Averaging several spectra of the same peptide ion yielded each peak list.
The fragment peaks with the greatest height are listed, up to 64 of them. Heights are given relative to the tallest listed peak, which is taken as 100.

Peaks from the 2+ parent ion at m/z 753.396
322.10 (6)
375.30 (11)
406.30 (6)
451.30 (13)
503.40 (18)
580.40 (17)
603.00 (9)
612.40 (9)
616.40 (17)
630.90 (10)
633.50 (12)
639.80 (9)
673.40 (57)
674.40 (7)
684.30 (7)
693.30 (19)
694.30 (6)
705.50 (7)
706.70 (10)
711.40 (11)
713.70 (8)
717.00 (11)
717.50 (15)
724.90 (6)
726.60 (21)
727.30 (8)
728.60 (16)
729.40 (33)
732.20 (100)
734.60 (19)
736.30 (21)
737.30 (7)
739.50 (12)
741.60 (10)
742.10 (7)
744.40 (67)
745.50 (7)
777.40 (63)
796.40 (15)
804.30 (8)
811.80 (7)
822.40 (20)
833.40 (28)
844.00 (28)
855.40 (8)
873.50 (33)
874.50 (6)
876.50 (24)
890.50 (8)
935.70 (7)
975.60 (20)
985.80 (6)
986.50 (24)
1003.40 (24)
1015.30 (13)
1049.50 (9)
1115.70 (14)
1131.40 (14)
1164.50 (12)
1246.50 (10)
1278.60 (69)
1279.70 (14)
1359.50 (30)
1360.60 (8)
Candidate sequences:
1) VQYELEAGLQDIK - near certain
Monoisotopic mass: 1504.7773 Da | Bonds covered: 9 of 12 | From protein: E3 ubiquitin-protein ligase ptr1 (ptr1, O13834) | Taxon: Schizosaccharomyces pombe | Residues whose order the peaks leave open: V1-Q2, E6-A7, I12-K13
Fragment annotation:
322.10 (6) [unknown]
375.30 (11) [y3]
406.30 (6) [unknown]
451.30 (13) [unknown]
503.40 (18) [y4]
580.40 (17) [unknown]
603.00 (9) [unknown]
612.40 (9) [unknown]
616.40 (17) [y5]
630.90 (10) [unknown]
633.50 (12) [unknown]
639.80 (9) [y11++]
673.40 (57) [y6]
674.40 (7) [y6 isotope]
684.30 (7) [unknown]
693.30 (19) [unknown]
694.30 (6) [unknown]
705.50 (7) [unknown]
706.70 (10) [unknown]
711.40 (11) [unknown]
713.70 (8) [unknown]
717.00 (11) [unknown]
717.50 (15) [unknown]
724.90 (6) [unknown]
726.60 (21) [unknown]
727.30 (8) [y7-NH3]
728.60 (16) [unknown]
729.40 (33) [unknown]
732.20 (100) [unknown]
734.60 (19) [unknown]
736.30 (21) [unknown]
737.30 (7) [unknown]
739.50 (12) [unknown]
741.60 (10) [unknown]
742.10 (7) [unknown]
744.40 (67) [unknown]
745.50 (7) [unknown]
777.40 (63) [unknown]
796.40 (15) [unknown]
804.30 (8) [unknown]
811.80 (7) [unknown]
822.40 (20) [unknown]
833.40 (28) [b7]
844.00 (28) [unknown]
855.40 (8) [y8-H2O]
873.50 (33) [y8]
874.50 (6) [y8 isotope]
876.50 (24) [unknown]
890.50 (8) [b8]
935.70 (7) [unknown]
975.60 (20) [unknown]
985.80 (6) [unknown]
986.50 (24) [y9]
1003.40 (24) [b9]
1015.30 (13) [unknown]
1049.50 (9) [unknown]
1115.70 (14) [y10]
1131.40 (14) [unknown]
1164.50 (12) [unknown]
1246.50 (10) [b11]
1278.60 (69) [y11]
1279.70 (14) [y11 isotope]
1359.50 (30) [unknown]
1360.60 (8) [unknown]

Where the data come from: The material is from Schizosaccharomyces pombe. For these spectra the fragmentation method was CID. Expect fragment mass errors of up to 0.5 m/z.